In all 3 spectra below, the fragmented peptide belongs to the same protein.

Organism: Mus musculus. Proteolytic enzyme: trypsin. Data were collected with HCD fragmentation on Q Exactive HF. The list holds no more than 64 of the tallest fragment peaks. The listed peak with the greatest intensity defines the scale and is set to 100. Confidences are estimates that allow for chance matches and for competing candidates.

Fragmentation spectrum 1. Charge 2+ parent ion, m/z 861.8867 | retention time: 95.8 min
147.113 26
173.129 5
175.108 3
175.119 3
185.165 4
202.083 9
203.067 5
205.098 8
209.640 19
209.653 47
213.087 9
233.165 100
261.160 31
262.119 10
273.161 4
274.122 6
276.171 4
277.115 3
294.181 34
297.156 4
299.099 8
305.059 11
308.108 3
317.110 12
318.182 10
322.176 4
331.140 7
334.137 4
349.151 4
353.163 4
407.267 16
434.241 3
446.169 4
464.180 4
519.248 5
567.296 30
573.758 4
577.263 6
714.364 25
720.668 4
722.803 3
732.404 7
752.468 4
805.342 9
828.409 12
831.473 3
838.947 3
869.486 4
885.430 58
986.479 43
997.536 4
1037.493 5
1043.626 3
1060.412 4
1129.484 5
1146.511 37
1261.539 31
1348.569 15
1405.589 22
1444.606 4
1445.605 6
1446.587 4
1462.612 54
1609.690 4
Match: LFGGSDC(cam)TGNFC(cam)LFK
Confidence: 0.99
Marked peaks: y1 (147.11), GGS internal (202.08), SD internal (203.07), FG internal (205.10), a2 (233.17), b2 (261.16), NF internal (262.12), C(cam)L internal (274.12), y2-H2O (276.17), y2 (294.18), FC(cam) internal (308.11), GGSD internal (317.11), b3 (318.18), FGGS internal (349.15), y3 (407.27), y4 (567.30), y9^2 (573.76), b6 (577.26), y5 (714.36), y13-H2O^2 (722.80), y14^2 (805.34), y6 (828.41), y7 (885.43), y8 (986.48), y9-NH3 (1129.48), y9 (1146.51), y10 (1261.54), y11 (1348.57), y12 (1405.59), y13-H2O (1444.61), y13-H2O 13C (1445.61), y13 (1462.61), y14 (1609.69)

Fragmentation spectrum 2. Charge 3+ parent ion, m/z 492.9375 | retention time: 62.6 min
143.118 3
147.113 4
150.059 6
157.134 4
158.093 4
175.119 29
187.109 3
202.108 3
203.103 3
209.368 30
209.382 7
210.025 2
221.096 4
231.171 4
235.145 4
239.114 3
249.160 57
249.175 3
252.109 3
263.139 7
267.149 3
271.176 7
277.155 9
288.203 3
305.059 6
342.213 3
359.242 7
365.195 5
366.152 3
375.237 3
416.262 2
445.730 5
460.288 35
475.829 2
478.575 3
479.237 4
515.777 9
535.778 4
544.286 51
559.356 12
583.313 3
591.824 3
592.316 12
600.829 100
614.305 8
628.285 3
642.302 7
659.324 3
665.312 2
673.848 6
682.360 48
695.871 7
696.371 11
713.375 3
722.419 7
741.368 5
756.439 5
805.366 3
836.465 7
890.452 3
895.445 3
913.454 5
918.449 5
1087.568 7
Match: LYLGH(cam)NYVTAIR
Confidence: 0.90
Marked peaks: y1-NH3 (158.09), y1 (175.12), YV-CO internal (235.15), a2 (249.16), GH(cam) internal (252.11), YV internal (263.14), y2-NH3 (271.18), b2 (277.16), y2 (288.20), y3-NH3 (342.21), y3 (359.24), LGH(cam) internal (365.20), GH(cam)N internal (366.15), y4 (460.29), LGH(cam)N internal (479.24), y8^2 (515.78), y9-NH3^2 (535.78), y9^2 (544.29), y5 (559.36), y10-H2O^2 (591.82), y10-NH3^2 (592.32), y10^2 (600.83), y11-NH3^2 (673.85), y11^2 (682.36), y6 (722.42), y7 (836.47), a7 (890.45), b7 (918.45), y9 (1087.57)

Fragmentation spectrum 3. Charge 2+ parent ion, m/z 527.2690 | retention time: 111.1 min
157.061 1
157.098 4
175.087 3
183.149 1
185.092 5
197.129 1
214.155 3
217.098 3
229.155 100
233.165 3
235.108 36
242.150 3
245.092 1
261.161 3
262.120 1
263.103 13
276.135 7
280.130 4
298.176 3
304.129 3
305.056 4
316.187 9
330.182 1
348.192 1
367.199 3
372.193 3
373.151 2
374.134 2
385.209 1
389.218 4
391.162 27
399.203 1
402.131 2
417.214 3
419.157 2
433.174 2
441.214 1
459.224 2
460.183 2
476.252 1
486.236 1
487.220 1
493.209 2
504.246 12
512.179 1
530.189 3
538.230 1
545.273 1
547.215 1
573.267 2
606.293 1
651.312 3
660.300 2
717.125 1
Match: DFQLFSSPL
Confidence: 0.99
Marked peaks: SP-CO internal (157.10), SP internal (185.09), QL-CO internal (214.16), y2 (229.16), LF-CO internal (233.17), a2 (235.11), QL internal (242.15), b2-H2O (245.09), LF internal (261.16), b2 (263.10), FQ internal (276.14), y3-H2O (298.18), y3 (316.19), LFS-H2O internal (330.18), LFS internal (348.19), b3-H2O (373.15), b3-NH3 (374.13), y4-H2O (385.21), FQL internal (389.22), b3 (391.16), a4 (476.25), b4-H2O (486.24), b4-NH3 (487.22), b4 (504.25), b5 (651.31)

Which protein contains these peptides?
Serotransferrin (Tf, Q921I1).

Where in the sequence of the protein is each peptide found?
DFQLFSSPL (300-308), LYLGHNYVTAIR (332-343), LFGGSDCTGNFCLFK (627-641).

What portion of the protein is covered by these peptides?
Of the 697 residues in the protein, the peptides cover 36, or 5%.